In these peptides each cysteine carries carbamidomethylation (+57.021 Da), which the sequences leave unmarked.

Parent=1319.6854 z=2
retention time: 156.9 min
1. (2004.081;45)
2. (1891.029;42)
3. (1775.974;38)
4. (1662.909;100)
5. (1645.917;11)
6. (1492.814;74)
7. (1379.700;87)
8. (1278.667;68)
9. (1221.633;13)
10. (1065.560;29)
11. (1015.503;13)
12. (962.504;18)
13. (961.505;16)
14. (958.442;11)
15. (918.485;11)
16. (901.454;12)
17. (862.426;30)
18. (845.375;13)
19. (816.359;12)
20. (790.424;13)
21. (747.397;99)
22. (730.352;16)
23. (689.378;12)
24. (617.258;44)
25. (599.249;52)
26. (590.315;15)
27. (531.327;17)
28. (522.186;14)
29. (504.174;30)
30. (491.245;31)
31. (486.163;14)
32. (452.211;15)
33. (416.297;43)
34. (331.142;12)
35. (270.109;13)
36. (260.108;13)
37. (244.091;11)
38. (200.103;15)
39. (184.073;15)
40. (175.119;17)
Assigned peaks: 175.12 is y1, 416.30 is y3, 531.33 is y4, 747.40 is y6, 862.43 is y7, 961.51 is y8, 1221.63 is y10, 1278.67 is y11, 1379.70 is y12, 1492.81 is y13, 1662.91 is y15, 1775.97 is y16, 1891.03 is y17, 2004.08 is y18, 522.19 is b5, 270.11 is b3-H2O, 504.17 is b5-H2O, 617.26 is b6-H2O, 730.35 is b7-H2O, 845.38 is b8-H2O, 958.44 is b9-H2O, 962.50 is y8 isotope
Likeliest peptide: DATM(ox)SILDIGLLTGFIVDTDDLKR
Match confidence: 0.99
Competing matches: none
Mods: oxidation on M4
Molecular formula: C115H192N28O40S
Calculated mass: 2637.3571 Da
Precursor mass error: -0.3 ppm
Share of listed intensity explained: 74%
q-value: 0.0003
Measured neutral mass: 2637.356 Da
Residues the ladder does not order: D1-S5, G10-L11, F15-I16, T19-D20, L22-K23

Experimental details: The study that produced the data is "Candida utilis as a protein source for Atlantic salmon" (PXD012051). Sample organism: Salmo salar. Recorded for this sample: material: blood plasma. For digestion, trypsin was used. Acquisition was done on Q Exactive.